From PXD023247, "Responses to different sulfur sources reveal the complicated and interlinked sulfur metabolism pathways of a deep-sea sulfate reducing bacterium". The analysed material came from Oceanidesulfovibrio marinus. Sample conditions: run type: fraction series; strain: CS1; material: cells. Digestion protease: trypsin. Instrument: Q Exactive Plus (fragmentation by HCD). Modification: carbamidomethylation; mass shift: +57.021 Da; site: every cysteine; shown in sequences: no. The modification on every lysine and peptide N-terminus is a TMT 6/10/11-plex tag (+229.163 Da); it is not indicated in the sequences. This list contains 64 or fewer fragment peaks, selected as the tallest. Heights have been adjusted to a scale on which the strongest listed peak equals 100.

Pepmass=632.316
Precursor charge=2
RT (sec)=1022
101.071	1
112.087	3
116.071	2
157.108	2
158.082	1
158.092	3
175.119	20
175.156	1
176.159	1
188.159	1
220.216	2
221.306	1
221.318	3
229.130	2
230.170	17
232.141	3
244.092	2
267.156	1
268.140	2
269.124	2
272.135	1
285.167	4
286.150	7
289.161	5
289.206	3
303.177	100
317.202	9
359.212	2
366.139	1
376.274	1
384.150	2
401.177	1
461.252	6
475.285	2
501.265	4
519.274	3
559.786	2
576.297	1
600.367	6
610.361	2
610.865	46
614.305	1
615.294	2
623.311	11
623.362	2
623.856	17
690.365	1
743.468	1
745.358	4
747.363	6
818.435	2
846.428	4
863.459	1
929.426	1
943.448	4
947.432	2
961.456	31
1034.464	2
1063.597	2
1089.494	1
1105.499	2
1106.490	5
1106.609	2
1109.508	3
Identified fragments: 101.071 -> immonium Q, 112.087 -> immonium R-NH3, 157.108 -> y1-H2O, 158.092 -> y1-NH3, 175.119 -> y1, 230.170 -> intact tag, 244.092 -> int(DQ), 285.167 -> y2-H2O, 286.150 -> y2-NH3, 289.206 -> a1, 303.177 -> y2, 317.202 -> b1, 401.177 -> y3-NH3, 501.265 -> b2-H2O, 519.274 -> b2, 576.297 -> b3, 623.311 -> precursor-H2O++, 745.358 -> y7, 747.363 -> b5, 818.435 -> a6, 846.428 -> b6, 929.426 -> y8-H2O, 943.448 -> b7-H2O, 947.432 -> y8, 961.456 -> b7
ID: SW(ox)GGNVDQR (prob. 90%)
Modified residues: oxidation on W2
Elemental formula: C50[13C]4H83N16[15N]O18
Intensity explained: 64%
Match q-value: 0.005
Neutral mass: 1262.617 Da
Residues the ladder does not order: G4-N5